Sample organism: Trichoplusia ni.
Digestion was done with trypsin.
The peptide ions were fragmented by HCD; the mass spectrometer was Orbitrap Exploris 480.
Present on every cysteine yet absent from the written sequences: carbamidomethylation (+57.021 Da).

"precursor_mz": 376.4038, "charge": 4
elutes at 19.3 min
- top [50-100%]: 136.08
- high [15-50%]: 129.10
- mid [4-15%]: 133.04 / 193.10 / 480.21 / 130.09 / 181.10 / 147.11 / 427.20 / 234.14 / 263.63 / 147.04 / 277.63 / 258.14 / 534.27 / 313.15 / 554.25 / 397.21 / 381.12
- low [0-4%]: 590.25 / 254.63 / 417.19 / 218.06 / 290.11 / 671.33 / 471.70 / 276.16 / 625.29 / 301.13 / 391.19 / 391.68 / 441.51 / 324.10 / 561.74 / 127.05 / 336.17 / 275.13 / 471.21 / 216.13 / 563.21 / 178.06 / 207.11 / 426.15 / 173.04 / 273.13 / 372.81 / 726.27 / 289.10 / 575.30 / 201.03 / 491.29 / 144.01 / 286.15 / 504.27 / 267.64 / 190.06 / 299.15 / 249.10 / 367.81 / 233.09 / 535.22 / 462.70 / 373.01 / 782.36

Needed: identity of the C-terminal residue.
K, that is, lysine.

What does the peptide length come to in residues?
Residue count: 11.

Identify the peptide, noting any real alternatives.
{"YCGYCQHHYSK": "99%"}

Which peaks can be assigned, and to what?
129.10  y1-H2O
130.09  y1-NH3
133.04  immonium C(cam)
136.08  immonium Y
147.11  y1
190.06  internal CG-CO
216.13  y2-H2O
218.06  internal CG
234.14  y2
267.64  y4++
273.13  internal HY-CO
275.13  internal HH
289.10  internal CQ
301.13  internal HY
324.10  b2
336.17  y5++
381.12  b3
391.19  y6-H2O++
391.68  y6-NH3++
397.21  y3
426.15  internal CQH
471.21  y7-H2O++
471.70  y7-NH3++
480.21  y7++
534.27  y4
561.74  y8++
563.21  internal CQHH
590.25  y9++
671.33  y5
782.36  y6-NH3

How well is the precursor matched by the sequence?
m/z calculated: 376.4040. Resulting error: -0.4 ppm.

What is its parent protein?
Nucleolar protein dao-5-like isoform X1 (LOC113495601, A0A7E5VPV7), residues 48 to 58 (other genes whose proteins hold it: 1).

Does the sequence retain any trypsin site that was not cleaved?
It has none.

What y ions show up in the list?
y1, y2, y3, y4, y5, y7, y8 and y9.